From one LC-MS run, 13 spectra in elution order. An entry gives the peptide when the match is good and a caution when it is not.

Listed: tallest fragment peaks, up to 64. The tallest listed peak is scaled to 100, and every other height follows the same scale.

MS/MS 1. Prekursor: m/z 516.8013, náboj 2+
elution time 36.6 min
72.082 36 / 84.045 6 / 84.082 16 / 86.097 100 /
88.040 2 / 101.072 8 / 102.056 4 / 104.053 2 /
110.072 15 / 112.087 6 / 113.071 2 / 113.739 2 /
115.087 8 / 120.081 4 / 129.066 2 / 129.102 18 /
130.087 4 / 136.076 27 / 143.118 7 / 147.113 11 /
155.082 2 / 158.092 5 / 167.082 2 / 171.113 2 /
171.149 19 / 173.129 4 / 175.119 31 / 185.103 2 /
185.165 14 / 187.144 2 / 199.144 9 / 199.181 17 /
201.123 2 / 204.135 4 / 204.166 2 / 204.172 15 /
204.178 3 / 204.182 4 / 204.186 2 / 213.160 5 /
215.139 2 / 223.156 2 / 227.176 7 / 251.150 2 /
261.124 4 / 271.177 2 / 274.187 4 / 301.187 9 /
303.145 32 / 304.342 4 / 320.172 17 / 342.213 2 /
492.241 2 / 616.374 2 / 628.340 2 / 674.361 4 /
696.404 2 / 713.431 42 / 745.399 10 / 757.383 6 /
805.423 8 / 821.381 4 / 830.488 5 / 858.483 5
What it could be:
1) RYPNLTLR (possible)
Assigned peaks: L/I immonium (86.097), y6 (713.431), b2-NH3 (303.145), y1 (175.119), Y immonium (136.076), b2 (320.172), b6 (745.399), R-NH3 immonium (112.087), b7 (858.483), a7 (830.488), y1-NH3 (158.092), int. YP (261.124), y2-NH3 (271.177), y5 (616.374), int. LT-CO (187.144), y6-NH3 (696.404), int. LT (215.139)

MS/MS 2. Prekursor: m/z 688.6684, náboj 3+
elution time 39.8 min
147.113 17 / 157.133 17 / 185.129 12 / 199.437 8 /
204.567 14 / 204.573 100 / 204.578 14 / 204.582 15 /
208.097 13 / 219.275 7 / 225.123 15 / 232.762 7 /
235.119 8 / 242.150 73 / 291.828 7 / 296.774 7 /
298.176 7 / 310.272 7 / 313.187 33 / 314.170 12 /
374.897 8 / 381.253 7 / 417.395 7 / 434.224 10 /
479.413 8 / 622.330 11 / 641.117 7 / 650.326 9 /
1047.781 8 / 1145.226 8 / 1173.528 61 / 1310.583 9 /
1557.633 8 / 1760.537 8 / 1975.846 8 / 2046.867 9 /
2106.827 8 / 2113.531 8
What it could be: not identified

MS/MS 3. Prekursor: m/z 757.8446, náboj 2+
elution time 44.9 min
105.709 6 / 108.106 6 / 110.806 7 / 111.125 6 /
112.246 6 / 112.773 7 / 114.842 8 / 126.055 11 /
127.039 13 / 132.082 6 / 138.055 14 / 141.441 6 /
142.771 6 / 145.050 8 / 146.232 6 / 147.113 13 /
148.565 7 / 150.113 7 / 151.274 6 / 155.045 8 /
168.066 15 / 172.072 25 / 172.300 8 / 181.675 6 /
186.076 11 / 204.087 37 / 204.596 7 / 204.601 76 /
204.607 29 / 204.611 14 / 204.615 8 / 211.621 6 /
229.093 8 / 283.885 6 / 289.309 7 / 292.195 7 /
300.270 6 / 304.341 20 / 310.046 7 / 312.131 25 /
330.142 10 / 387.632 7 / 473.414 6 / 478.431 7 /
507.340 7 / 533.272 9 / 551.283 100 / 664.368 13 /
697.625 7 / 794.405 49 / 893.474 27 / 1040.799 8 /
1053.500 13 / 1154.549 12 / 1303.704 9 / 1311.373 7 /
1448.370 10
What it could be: not identified

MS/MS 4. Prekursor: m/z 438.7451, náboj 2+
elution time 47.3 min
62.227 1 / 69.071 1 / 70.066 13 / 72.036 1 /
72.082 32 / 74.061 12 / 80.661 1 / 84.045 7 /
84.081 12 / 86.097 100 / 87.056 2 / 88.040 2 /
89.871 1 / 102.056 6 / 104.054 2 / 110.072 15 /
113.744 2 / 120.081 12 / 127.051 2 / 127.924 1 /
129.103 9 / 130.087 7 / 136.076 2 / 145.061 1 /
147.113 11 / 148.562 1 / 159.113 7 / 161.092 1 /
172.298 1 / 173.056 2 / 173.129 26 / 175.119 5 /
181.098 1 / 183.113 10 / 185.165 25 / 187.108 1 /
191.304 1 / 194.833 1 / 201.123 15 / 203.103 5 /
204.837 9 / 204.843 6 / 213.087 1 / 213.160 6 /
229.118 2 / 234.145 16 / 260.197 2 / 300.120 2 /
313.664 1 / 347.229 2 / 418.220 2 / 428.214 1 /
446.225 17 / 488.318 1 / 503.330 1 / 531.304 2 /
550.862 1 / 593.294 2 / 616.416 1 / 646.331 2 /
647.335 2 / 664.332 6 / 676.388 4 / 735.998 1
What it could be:
1) IVAFPDSK (likely)
Assigned peaks: L/I immonium (86.097), V immonium (72.082), a2 (185.165), y4 (446.225), y2 (234.145), P immonium (70.066), K-NH3 immonium (84.081), F immonium (120.081), y1 (147.113), y1-H2O (129.103), y1-NH3 (130.087), y6 (664.332), b2 (213.160), int. PDS (300.120), y5 (593.294), D immonium (88.040), y4-H2O (428.214), int. PD (213.087)

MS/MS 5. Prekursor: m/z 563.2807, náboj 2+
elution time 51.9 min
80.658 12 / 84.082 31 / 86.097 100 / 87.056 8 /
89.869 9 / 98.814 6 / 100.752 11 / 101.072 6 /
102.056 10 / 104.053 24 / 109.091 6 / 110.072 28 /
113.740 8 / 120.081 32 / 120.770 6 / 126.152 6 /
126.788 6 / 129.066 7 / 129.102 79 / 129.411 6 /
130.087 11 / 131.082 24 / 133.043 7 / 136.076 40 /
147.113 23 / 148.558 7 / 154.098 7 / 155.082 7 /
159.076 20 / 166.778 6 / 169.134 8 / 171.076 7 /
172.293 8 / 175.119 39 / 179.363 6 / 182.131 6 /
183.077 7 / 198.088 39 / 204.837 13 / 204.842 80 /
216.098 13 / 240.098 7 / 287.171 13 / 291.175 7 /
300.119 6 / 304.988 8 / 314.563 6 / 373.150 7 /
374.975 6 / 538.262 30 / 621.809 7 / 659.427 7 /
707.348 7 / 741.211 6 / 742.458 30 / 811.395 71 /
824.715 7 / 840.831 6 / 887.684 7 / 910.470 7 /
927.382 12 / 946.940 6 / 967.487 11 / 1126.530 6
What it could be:
1) ASGVSSVFTDR (likely)
Assigned peaks: y7 (811.395), y1 (175.119), b3-H2O (198.088), F immonium (120.081), y4 (538.262), a2 (131.082), b2 (159.076), b3 (216.098), y9 (967.487), y8 (910.470)

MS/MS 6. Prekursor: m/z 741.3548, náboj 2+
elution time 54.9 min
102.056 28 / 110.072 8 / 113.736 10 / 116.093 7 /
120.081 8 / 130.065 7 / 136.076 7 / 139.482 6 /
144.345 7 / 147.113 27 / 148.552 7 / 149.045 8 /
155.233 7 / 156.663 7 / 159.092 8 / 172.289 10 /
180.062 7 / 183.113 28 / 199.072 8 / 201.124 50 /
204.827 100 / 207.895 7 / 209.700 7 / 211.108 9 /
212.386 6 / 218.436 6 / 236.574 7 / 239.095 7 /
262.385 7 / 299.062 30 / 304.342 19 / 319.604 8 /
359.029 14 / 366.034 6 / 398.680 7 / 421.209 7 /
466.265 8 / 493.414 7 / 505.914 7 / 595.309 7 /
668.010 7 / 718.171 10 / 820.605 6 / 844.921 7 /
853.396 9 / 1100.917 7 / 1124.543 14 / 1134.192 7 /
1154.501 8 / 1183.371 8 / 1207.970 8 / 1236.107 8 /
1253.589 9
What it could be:
1) EVESALEEEGYVK (probable)
Calculated mass: 1480.6933 Da
Mass error: +1.2 ppm
Assigned peaks: a2 (201.124), a1 (102.056), y1 (147.113), y10 (1124.543), y7 (853.396), y11 (1253.589), b2-H2O (211.108), y4 (466.265), y5 (595.309), Y immonium (136.076)

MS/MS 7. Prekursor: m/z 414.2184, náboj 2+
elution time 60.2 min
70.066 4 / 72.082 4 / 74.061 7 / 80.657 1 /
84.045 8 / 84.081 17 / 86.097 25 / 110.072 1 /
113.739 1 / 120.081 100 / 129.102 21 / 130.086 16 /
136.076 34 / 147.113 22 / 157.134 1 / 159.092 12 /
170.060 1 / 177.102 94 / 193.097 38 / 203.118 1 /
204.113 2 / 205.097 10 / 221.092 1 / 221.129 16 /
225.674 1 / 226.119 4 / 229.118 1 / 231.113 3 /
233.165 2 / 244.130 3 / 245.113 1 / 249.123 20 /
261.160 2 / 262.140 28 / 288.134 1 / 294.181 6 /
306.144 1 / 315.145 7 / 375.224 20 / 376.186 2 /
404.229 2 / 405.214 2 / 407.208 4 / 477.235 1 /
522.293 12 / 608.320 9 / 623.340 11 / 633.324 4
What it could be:
1) GFTFIDK (probable)
Calculated mass: 826.4225 Da
Mass error: -0.3 ppm
Assigned peaks: F immonium (120.081), a2 (177.102), y2 (262.140), L/I immonium (86.097), y1 (147.113), y1-H2O (129.102), int. FT (249.123), y3 (375.224), K-NH3 immonium (84.081), int. FT-CO (221.129), y1-NH3 (130.086), y4 (522.293), y5 (623.340), b2 (205.097), T immonium (74.061), int. FT-H2O (231.113), y2-H2O (244.130), precursor-H2O++ (405.214), int. FI-CO (233.165), int. FI (261.160), int. FID (376.186), b3-H2O (288.134), int. ID (229.118), b3 (306.144), y2-NH3 (245.113), int. TFID (477.235)

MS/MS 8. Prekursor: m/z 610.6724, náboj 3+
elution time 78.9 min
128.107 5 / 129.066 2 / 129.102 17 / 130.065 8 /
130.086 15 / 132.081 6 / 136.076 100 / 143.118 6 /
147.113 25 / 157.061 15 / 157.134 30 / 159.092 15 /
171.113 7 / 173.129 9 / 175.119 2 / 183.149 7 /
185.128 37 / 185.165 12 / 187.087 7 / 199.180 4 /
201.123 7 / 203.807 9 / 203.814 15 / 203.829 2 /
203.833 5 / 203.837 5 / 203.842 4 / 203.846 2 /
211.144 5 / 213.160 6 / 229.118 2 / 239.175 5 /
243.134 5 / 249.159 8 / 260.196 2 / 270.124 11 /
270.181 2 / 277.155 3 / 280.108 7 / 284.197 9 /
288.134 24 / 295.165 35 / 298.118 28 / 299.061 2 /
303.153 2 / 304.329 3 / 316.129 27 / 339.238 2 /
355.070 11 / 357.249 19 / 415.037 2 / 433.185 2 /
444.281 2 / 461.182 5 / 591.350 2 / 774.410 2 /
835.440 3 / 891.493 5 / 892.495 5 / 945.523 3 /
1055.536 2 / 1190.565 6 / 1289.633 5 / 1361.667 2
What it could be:
1) LAVLEVAREEEFSPLK (probable)
Calculated mass: 1828.9935 Da
Mass error: +1.0 ppm
Assigned peaks: b2 (185.128), a2 (157.134), y1 (147.113), y3 (357.249), y1-H2O (129.102), y1-NH3 (130.086), b3 (284.197), y5 (591.350), y3-H2O (339.238), y2 (260.196), y4 (444.281)

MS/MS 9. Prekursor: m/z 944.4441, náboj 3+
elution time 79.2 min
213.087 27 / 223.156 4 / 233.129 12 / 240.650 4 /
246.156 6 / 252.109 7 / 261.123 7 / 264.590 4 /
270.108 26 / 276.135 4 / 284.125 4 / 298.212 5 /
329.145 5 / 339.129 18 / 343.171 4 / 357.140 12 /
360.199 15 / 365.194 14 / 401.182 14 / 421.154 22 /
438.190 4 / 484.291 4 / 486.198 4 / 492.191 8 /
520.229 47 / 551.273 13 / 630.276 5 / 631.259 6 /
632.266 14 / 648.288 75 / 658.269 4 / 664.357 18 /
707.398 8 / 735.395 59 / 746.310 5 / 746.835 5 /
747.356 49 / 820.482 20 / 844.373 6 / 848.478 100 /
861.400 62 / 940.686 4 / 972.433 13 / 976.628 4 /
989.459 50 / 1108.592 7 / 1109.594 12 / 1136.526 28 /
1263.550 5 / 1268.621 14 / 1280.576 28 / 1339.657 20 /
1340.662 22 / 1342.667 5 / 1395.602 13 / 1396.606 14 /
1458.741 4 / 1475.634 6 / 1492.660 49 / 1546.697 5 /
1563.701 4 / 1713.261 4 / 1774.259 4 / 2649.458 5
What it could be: no peptide assigned

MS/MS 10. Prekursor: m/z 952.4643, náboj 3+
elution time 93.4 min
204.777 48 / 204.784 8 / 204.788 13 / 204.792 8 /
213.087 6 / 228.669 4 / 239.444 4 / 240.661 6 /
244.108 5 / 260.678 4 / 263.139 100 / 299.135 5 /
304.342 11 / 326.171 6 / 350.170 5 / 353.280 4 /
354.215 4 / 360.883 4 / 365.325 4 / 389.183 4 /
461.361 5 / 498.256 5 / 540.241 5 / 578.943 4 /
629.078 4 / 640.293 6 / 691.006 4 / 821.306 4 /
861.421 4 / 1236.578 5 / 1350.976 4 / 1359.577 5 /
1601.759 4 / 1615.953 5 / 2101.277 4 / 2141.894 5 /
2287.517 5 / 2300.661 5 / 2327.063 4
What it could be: unidentified

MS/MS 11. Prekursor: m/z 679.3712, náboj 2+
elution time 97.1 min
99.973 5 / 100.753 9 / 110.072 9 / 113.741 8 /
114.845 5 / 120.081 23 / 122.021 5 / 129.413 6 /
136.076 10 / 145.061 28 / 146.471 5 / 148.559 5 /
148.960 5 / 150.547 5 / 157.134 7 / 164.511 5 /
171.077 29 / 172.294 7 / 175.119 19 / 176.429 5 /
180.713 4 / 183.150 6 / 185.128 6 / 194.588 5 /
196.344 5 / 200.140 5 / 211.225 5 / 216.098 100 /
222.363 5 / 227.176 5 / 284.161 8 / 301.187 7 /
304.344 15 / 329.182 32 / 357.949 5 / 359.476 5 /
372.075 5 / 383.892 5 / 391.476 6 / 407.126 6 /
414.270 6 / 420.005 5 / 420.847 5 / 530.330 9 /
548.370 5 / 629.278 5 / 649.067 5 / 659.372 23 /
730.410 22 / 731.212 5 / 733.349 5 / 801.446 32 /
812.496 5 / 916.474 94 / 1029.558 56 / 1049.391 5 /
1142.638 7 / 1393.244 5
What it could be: unidentified

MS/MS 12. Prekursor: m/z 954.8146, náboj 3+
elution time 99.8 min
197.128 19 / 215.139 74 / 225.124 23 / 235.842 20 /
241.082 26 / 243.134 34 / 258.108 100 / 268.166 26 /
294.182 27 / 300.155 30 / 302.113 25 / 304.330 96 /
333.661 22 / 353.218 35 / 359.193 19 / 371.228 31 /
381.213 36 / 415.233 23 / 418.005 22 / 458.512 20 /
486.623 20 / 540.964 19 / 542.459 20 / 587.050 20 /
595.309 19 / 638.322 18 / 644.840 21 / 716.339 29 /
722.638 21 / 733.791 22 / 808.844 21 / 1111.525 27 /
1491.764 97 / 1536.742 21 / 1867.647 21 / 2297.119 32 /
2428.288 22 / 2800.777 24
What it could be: no confident match

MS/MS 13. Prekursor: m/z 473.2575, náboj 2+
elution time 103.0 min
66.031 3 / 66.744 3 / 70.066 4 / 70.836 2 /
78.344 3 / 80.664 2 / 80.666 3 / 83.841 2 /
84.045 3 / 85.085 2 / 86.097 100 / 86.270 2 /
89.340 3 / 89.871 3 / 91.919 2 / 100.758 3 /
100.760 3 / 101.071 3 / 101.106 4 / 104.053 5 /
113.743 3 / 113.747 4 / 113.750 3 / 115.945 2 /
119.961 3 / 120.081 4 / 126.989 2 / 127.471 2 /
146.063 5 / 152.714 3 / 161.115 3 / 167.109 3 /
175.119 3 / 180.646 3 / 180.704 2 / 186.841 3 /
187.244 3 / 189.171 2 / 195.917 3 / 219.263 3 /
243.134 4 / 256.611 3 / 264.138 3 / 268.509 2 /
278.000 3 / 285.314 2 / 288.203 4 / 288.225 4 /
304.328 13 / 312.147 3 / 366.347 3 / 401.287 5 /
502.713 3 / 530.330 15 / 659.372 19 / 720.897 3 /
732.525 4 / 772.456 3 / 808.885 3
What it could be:
1) [+42.0106]-MLEELLR (unlikely)
2) [+42.0106]-MLEELIR (unlikely)
3) [+42.0106]-MIEEILR (unlikely)
4) [+42.0106]-MIEELLR (unlikely)
Leucine and isoleucine cannot be told apart here.
Assigned peaks (first sequence): L/I immonium (86.097), y5 (659.372), y4 (530.330), y3 (401.287), a1 (146.063), M immonium (104.053), int. LE (243.134), y2 (288.203), y1 (175.119), E-H2O immonium (84.045), y6 (772.456)

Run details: Digestion: trypsin. Measured on Q Exactive.